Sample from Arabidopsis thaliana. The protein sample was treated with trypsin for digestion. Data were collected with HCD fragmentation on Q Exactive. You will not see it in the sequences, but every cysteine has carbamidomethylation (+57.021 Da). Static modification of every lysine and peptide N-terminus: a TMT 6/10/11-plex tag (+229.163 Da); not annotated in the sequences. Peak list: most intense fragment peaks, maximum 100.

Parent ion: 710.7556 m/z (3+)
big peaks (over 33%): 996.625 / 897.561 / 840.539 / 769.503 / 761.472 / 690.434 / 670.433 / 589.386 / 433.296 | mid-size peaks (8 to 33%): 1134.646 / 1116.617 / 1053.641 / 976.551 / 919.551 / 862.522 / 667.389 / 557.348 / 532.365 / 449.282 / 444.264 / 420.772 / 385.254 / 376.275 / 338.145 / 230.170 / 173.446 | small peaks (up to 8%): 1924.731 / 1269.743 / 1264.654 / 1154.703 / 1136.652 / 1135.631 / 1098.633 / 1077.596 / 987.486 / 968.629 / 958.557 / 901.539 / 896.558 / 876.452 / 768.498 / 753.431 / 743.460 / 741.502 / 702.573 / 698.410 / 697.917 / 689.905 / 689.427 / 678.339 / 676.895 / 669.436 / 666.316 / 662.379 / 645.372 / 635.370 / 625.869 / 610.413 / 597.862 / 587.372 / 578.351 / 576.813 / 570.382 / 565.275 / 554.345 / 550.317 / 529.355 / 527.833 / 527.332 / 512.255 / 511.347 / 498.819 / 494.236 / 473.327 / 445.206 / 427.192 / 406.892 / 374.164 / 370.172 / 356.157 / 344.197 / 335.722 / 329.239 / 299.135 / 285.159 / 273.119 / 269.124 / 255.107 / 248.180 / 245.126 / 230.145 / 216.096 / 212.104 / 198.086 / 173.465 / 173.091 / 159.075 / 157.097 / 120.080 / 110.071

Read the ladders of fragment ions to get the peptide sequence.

With m/z 710.7556 and charge 3+, the precursor has a neutral mass of 2129.245 Da.

y series read C-terminus first; origin at water plus a proton (19.018):
y1 376.275: +357.257 = K(+229.16)
y2 433.296: +57.021 = G
y3 532.365: +99.069 = V
y4 589.386: +57.021 = G
y5 690.434: +101.048 = T
y6 761.472: +71.038 = A
y7 862.522: +101.050 = T
y(n) 976.551: +114.029 = tentatively N, or G + G
Gap between the last y ion and the whole peptide (MH+): 1153.70 = a stretch that the mass alone does not identify

b-ion series, N-terminus onward, starting at 1.007 (a proton):
b1 329.239: +328.232 = V with the terminal +229.16
b2 444.264: +115.025 = D
b3 557.348: +113.084 = L/I
b4 670.433: +113.085 = L/I
b5 769.503: +99.070 = V
b6 840.539: +71.036 = A
b7 897.561: +57.022 = G
b8 996.625: +99.064 = V
b9 1053.641: +57.016 = G
b10 1154.703: +101.062 = T

Sequence with mass gaps: VDLLVAGVGT[gap 114.029]TATGVGK. Mass does not tell L from I, so L stands for either.

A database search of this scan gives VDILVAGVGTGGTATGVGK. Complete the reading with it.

114.029 Da is GG, whose residues add up to 114.043.
The whole peptide comes to 2129.246 Da, against 2129.245 measured.

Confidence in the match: 99%
Labelled peaks: b7 (897.561), y2 (433.296), y4 (589.386), y5 (690.434), b5 (769.503), b4 (670.433), b6 (840.539), b8 (996.625), y6 (761.472), y1 (376.275), b3 (557.348), y3 (532.365), cleaved tag (230.170), b9 (1053.641), b2 (444.264), y9 (976.551), y7 (862.522), y11-18 (1116.617), int. GT (159.075), y9-18 (958.557), a8 (968.629), b10 (1154.703), a5 (741.502), y8-18 (901.539), int. GTG (216.096), int. GTG-18 (198.086), y6-18 (743.460), a3 (529.355), b1 (329.239), int. TA (173.091), int. GTGG (273.119), int. GV (157.097)